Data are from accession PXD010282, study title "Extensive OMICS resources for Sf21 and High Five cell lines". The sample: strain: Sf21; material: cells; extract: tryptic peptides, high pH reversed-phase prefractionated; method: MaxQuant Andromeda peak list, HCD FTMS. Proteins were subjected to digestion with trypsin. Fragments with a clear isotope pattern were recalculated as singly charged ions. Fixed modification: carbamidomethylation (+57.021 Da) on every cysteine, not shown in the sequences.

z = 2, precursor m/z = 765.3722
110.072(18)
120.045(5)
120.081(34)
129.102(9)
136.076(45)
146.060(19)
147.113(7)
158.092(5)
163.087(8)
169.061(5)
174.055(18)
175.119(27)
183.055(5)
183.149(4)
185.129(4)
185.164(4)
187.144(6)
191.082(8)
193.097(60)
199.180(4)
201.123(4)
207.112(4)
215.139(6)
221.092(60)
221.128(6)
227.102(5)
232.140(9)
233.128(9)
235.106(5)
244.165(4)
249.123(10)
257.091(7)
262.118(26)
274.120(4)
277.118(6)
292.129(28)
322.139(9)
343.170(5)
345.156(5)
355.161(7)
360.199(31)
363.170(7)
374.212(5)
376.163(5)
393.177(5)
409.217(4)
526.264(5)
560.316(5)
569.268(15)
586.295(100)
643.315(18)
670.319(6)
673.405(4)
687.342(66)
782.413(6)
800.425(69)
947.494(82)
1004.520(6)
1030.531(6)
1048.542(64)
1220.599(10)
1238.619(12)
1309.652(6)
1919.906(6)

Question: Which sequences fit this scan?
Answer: GYAW[Trp->Kynurenin]TFLTPEQGR, 0.90

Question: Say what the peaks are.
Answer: 175.119 is y1; 232.140 is y2; 360.199 is y3; 586.295 is y5; 687.342 is y6; 800.425 is y7; 947.494 is y8; 1048.542 is y9; 1238.619 is y10; 1309.652 is y11; 221.092 is b2; 292.129 is b3; 158.092 is y1-NH3; 343.170 is y3-NH3; 569.268 is y5-NH3; 670.319 is y6-NH3; 782.413 is y7-H2O; 1030.531 is y9-H2O; 1220.599 is y10-H2O; 274.120 is b3-H2O; 193.097 is a2; 187.144 is LT-CO internal; 207.112 is YA-CO internal; 215.139 is LT internal; 221.128 is TF-CO internal; 227.102 is PE internal; 235.106 is YA internal; 249.123 is TF internal; 262.118 is AW[Trp->Kynurenin] internal; 355.161 is PEQ internal; 120.081 is immonium F; 136.076 is immonium Y

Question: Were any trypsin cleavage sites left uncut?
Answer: Count: 0.

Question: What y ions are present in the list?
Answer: y1, y2, y3, y5, y6, y7, y8, y9, y10 and y11.